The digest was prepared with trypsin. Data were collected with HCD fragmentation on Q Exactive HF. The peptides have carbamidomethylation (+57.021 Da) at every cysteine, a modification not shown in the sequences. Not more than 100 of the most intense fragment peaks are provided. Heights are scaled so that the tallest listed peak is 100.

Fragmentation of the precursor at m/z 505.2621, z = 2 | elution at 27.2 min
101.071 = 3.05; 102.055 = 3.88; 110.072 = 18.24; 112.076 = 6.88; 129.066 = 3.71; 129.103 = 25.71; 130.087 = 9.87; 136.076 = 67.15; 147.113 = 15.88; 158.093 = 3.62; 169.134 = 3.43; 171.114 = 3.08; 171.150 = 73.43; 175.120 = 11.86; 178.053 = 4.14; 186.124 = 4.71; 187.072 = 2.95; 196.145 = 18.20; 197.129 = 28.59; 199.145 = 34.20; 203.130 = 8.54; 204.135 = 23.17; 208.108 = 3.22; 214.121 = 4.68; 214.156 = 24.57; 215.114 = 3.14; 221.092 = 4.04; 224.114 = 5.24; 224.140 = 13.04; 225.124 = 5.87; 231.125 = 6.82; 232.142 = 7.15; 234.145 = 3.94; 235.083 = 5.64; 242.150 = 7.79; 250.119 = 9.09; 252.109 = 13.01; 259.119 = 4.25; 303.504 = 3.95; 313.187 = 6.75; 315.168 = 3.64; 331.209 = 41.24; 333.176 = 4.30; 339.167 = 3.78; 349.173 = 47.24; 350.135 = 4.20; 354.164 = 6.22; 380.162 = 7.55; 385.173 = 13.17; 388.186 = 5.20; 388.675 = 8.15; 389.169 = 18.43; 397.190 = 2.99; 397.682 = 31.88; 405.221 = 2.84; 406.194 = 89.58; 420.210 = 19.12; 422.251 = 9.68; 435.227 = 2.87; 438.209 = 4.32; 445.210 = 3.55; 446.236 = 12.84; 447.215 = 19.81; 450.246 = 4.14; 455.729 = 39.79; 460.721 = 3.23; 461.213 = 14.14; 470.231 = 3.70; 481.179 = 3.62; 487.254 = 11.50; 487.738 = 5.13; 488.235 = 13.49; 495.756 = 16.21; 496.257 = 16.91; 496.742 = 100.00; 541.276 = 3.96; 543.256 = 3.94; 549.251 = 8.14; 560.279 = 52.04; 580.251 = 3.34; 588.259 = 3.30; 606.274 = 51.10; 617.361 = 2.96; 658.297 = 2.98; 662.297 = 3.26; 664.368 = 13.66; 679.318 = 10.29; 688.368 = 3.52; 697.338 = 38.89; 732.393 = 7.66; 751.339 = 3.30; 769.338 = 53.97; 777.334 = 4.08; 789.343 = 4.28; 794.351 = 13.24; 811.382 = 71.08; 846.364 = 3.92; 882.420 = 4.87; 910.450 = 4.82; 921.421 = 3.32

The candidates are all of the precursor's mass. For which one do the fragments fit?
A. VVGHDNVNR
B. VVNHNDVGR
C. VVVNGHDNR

Which one? B, VVNHNDVGR.

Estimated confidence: near certain, 99%
Peak annotations: 110.072 -> Imm-H, 158.093 -> y1-17, 171.150 -> a2, 175.120 -> y1, 186.124 -> internal-VN-28, 199.145 -> b2, 214.121 -> internal-VN, 215.114 -> y2-17, 224.114 -> internal-NH-28, 232.142 -> y2, 252.109 -> internal-NH, 313.187 -> b3, 331.209 -> y3, 349.173 -> y6(2+), 397.190 -> y7-18(2+), 397.682 -> y7-17(2+), 406.194 -> y7(2+), 422.251 -> a4, 446.236 -> y4, 447.215 -> y8-17(2+), 450.246 -> b4, 455.729 -> y8(2+), 481.179 -> internal-NHND, 496.257 -> precursor-18(2+), 543.256 -> y5-17, 560.279 -> y5, 679.318 -> b6, 697.338 -> y6, 794.351 -> y7-17, 811.382 -> y7, 910.450 -> y8